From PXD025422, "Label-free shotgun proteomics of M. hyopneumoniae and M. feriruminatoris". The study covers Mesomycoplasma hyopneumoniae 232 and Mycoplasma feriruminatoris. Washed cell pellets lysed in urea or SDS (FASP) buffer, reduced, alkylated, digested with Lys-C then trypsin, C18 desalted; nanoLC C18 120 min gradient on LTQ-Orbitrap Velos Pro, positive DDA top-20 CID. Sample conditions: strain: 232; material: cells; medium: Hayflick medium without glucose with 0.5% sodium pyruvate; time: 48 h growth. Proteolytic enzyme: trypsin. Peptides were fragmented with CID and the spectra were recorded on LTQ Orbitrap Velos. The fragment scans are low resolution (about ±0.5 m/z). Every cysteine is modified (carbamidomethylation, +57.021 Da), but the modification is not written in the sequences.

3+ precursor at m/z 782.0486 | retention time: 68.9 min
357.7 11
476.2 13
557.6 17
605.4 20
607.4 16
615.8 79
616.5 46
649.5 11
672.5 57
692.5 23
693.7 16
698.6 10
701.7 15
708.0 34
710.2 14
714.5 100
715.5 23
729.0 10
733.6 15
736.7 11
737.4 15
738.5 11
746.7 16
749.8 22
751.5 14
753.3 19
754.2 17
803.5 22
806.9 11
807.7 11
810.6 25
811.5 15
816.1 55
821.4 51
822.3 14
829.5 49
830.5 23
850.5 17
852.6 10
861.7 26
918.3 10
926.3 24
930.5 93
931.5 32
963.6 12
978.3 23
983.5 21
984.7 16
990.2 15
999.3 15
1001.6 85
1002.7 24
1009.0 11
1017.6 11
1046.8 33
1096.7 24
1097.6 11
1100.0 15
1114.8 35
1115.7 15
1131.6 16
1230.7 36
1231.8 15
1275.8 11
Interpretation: SM[Oxidation]LQESEPVNVIATDPNLNEK
Match probability: 99%
Close rivals: none found
Elemental formula: C98H162N26O38S
Mass error: -1.0 ppm
Explained intensity: 63%
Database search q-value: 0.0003
Source protein: DNA-directed RNA polymerase subunit beta (rpoB, Q5ZZS1)
Organism: Mesomycoplasma hyopneumoniae
Residues whose order the peaks leave open: S1-L3, P8-V9, P16-L18, N19-K21
Interpreted peaks:
714.5 → y6
930.5 → y8
1001.6 → y9
615.8 → b11^2
672.5 → b12^2
816.1 → b15^2
821.4 → b7
829.5 → y7
1230.7 → b11
1114.8 → y10
708.0 → b13^2
931.5 → y8 isotope
1002.7 → y9 isotope
715.5 → y6 isotope
978.3 → b18^2
830.5 → y7 isotope
692.5 → b6
983.5 → y9-18
605.4 → b5
984.7 → y9-18 isotope
1131.6 → b10
1115.7 → y10 isotope
999.3 → y18^2
1231.8 → b11 isotope
822.3 → b7 isotope
476.2 → b4
1017.6 → b9
357.7 → y6^2
806.9 → b15-18^2